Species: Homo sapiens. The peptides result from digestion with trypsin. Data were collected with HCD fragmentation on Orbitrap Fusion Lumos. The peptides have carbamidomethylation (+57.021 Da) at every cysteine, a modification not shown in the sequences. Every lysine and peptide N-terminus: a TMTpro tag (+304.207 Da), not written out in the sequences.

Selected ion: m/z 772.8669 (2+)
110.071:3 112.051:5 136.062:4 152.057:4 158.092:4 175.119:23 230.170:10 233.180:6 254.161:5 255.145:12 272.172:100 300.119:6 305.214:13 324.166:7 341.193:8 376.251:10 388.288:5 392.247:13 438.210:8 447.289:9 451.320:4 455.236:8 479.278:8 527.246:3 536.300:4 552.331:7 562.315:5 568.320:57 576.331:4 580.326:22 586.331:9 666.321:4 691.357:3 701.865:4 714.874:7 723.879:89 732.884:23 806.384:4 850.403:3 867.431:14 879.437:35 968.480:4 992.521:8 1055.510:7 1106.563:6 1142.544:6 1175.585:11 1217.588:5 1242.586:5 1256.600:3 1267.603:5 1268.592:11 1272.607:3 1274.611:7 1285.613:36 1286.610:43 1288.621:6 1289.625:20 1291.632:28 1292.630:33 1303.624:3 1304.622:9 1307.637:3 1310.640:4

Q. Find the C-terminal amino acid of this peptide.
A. Arginine [R].

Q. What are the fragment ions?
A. y1-NH3 158.092 | y1 175.119 | y2-H2O 254.161 | y2-NH3 255.145 | y2 272.172 | internal PSD 300.119 | intact tag 305.214 | y3-H3PO4 341.193 | b1 392.247 | y4-H3PO4 455.236 | b2 479.278 | internal PSDIN 527.246 | a3 552.331 | b3-H2O 562.315 | y5-H3PO4 568.320 | b3 580.326 | prec-H3PO4²⁺ 723.879 | y8-H3PO4 867.431 | b6 879.437 | y9-H3PO4 968.480 | b7 992.521 | y10-H3PO4 1055.510 | b8 1106.563 | b9-H3PO4 1175.585

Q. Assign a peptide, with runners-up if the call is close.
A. SSTPSDINS(+79.97)PR
Assignment confidence: confident, 99%
Next best: none